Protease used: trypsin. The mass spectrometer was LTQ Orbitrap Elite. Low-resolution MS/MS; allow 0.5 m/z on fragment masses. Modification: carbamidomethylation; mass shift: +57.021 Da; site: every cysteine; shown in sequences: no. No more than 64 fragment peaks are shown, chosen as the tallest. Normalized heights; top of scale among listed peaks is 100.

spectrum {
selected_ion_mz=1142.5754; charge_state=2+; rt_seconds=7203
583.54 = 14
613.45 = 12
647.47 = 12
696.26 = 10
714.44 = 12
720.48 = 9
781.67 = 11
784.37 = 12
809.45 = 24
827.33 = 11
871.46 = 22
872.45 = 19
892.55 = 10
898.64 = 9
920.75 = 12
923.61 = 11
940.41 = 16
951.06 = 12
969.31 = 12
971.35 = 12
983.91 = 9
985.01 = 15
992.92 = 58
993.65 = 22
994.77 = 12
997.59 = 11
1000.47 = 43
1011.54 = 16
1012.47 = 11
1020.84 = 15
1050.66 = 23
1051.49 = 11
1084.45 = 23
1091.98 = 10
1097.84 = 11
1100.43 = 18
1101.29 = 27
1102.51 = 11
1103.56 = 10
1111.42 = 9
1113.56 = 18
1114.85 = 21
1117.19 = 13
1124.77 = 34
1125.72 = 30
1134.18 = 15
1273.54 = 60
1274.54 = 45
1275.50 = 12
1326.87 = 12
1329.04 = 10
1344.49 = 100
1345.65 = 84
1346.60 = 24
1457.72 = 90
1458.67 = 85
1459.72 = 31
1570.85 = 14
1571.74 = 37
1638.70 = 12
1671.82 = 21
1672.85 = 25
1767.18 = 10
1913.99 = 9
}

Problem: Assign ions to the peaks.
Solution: 647.47: y5; 784.37: y6 +H; 871.46: y7 +S; 1000.47: y8 +E; 1113.56: y9 +I; 1273.54: y10 +C; 1344.49: y11 +A; 1457.72: y12 +I; 1570.85: y13 +I; 1671.82: y14 +T; 992.92: y17^2+ +GQQ; 1050.66: y18^2+ +D; 714.44: b7; 827.33: b8 +I; 940.41: b9 +I; 1011.54: b10 +A; 696.26: b7-H2O; 809.45: b8-H2O; 923.61: b9-NH3; 1012.47: b10 iso1; 1274.54: y10 iso1; 1345.65: y11 iso1; 1458.67: y12 iso1; 1672.85: y14 iso1

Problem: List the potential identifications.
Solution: AIDGQQTIIACIESHQFQPK
P(correct): 0.99

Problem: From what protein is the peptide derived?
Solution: F-actin-capping protein subunit alpha (CAPZA1, A0A8C0SIZ0), residues 147 to 166 (other genes whose proteins hold it: 4).

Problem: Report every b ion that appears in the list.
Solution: b7, b8, b9 and b10.